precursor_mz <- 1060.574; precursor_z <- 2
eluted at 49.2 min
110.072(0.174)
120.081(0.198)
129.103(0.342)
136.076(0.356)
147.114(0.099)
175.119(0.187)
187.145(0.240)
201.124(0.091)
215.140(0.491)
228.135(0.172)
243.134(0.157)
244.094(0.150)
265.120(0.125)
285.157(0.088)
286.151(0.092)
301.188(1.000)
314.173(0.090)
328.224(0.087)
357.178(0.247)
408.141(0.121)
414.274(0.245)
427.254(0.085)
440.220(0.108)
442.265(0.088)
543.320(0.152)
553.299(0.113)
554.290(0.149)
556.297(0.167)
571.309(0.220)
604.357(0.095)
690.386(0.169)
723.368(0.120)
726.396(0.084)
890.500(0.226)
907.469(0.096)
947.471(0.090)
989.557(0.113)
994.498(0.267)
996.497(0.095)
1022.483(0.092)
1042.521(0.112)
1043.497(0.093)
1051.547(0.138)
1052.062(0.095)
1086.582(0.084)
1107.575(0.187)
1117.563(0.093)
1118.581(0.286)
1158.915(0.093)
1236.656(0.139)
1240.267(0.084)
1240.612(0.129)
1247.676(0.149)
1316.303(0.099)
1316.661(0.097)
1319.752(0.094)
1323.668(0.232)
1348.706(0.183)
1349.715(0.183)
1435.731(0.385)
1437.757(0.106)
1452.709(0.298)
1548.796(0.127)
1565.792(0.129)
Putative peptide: TLLNELSTEEVSLFELPGK with an M+1 precursor
Confidence in the match: 90%
Modifications: none; Calculated mass: 2118.1096 Da; Bond coverage: 15 of 18; Precursor neutral mass: 2119.133 Da (M+1 peak); Order not shown by the fragments: T1-L2, P17-G18
Peak identities:
110.072(0.174) (none)
120.081(0.198) (imm F)
129.103(0.342) (y1-H2O)
136.076(0.356) (none)
147.114(0.099) (y1)
175.119(0.187) (none)
187.145(0.240) (a2)
201.124(0.091) (LS internal)
215.140(0.491) (b2)
228.135(0.172) (LN internal)
243.134(0.157) (none)
244.094(0.150) (NE internal)
265.120(0.125) (none)
285.157(0.088) (none)
286.151(0.092) (none)
301.188(1.000) (y3)
314.173(0.090) (none)
328.224(0.087) (b3)
357.178(0.247) (LNE internal)
408.141(0.121) (none)
414.274(0.245) (y4)
427.254(0.085) (none)
440.220(0.108) (none)
442.265(0.088) (b4)
543.320(0.152) (y5)
553.299(0.113) (b5-H2O)
554.290(0.149) (b5-NH3)
556.297(0.167) (none)
571.309(0.220) (b5)
604.357(0.095) (none)
690.386(0.169) (y6)
723.368(0.120) (none)
726.396(0.084) (none)
890.500(0.226) (y8)
907.469(0.096) (none)
947.471(0.090) (none)
989.557(0.113) (y9)
994.498(0.267) (none)
996.497(0.095) (none)
1022.483(0.092) (none)
1042.521(0.112) (none)
1043.497(0.093) (none)
1051.547(0.138) (precursor-NH3²⁺)
1052.062(0.095) (none)
1086.582(0.084) (none)
1107.575(0.187) (none)
1117.563(0.093) (none)
1118.581(0.286) (none)
1158.915(0.093) (none)
1236.656(0.139) (none)
1240.267(0.084) (none)
1240.612(0.129) (none)
1247.676(0.149) (y11)
1316.303(0.099) (none)
1316.661(0.097) (b12)
1319.752(0.094) (none)
1323.668(0.232) (none)
1348.706(0.183) (y12)
1349.715(0.183) (y12 M+1)
1435.731(0.385) (y13)
1437.757(0.106) (none)
1452.709(0.298) (none)
1548.796(0.127) (none)
1565.792(0.129) (none)
Likely co-fragmented peptide: EILAEIESELSNNYEVLR, charge 2, m/z 1061.05; its peaks: y1 175.12, b2 243.13, b4 427.25, b5 556.30, y7 907.47, y8 994.50, y11 1323.67, y12 1452.71, y13 1565.79

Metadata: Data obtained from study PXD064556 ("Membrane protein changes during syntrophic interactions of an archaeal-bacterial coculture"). Species in the dataset: Nitratidesulfovibrio vulgaris str. Hildenborough and Methanococcus maripaludis S2. Recorded for this sample: material: whole cells; medium: CCMA medium, anaerobic, 37 °C; time: stationary phase. Digest: trypsin. Acquisition: HCD on Orbitrap Exploris 480.